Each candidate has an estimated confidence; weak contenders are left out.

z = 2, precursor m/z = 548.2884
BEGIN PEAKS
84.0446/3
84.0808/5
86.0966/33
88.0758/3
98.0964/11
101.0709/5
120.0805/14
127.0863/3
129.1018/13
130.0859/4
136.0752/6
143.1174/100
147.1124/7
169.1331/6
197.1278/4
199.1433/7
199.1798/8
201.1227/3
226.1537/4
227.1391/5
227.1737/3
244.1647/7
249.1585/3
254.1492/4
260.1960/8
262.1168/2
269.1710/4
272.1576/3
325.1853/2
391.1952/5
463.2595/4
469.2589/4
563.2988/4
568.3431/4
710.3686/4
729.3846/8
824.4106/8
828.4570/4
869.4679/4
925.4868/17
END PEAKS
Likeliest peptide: [+57.0215]-ITNFSTDIK (confidence 0.75)
Observed mass: 1094.562 Da
Ions assigned:
- 143.1174: a1
- 86.0966: immonium L/I
- 120.0805: immonium F
- 129.1018: y1-H2O
- 260.1960: y2
- 824.4106: y7
- 244.1647: a2
- 147.1124: y1
- 84.0808: immonium K-NH3
- 254.1492: b2-H2O
- 130.0859: y1-NH3
- 710.3686: y6
- 563.2988: y5
- 272.1576: b2
- 262.1168: int(NF)

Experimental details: Sample conditions: genotype: wild type; material: lung. The digesting enzyme was trypsin. Fragment ions were generated by HCD.